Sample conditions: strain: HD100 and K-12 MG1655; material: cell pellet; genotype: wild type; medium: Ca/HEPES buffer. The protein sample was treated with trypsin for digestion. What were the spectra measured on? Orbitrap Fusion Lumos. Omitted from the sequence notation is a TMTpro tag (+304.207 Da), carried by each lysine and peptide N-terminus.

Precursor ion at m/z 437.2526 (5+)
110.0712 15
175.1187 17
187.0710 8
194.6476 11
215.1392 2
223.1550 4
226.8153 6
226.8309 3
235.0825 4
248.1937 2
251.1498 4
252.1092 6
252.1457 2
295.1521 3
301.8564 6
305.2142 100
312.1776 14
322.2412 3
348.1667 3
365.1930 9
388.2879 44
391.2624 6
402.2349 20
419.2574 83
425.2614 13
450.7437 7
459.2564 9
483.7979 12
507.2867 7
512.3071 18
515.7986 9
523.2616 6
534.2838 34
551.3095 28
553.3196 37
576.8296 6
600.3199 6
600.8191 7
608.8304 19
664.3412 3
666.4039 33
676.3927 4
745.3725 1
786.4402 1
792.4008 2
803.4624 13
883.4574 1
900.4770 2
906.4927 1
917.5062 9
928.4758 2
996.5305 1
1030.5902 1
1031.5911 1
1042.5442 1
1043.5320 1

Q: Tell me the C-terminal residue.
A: Arginine, written R.

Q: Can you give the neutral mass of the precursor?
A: 2181.227 Da, found by subtracting 1.00728 from the m/z and multiplying the difference by 5.

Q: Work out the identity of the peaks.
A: 175.1187 -> y1 +R, 312.1776 -> y2 +H, 425.2614 -> y3 +I, 553.3196 -> y4 +Q, 666.4039 -> y5 +I, 803.4624 -> y6 +H, 402.2349 -> y6^2, 917.5062 -> y7 +N, 459.2564 -> y7^2, 1030.5902 -> y8 +L, 515.7986 -> y8^2, 608.8304 -> y10^2 +GE, 419.2574 -> b1 +N, 534.2838 -> b2 +D, 483.7979 -> b3^2 +K, 512.3071 -> b4^2 +G, 576.8296 -> b5^2 +E, 295.1521 -> y2-NH3, 786.4402 -> y6-NH3, 900.4770 -> y7-NH3, 450.7437 -> y7-NH3^2, 507.2867 -> y8-NH3^2, 600.3199 -> y10-NH3^2, 391.2624 -> a1, 187.0710 -> internal-GE, 223.1550 -> internal-HI-CO, 251.1498 -> internal-HI, 252.1092 -> internal-NH, 365.1930 -> internal-LNH, 110.0712 -> Imm-H, 305.2142 -> intact tag, 600.8191 -> y10-NH3^2+i

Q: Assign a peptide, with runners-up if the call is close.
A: NDKGELNHIQIHR (0.99)

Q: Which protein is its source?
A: Probable acyl-CoA dehydrogenase (Bd2924, Q6MJ59), residues 244 to 256.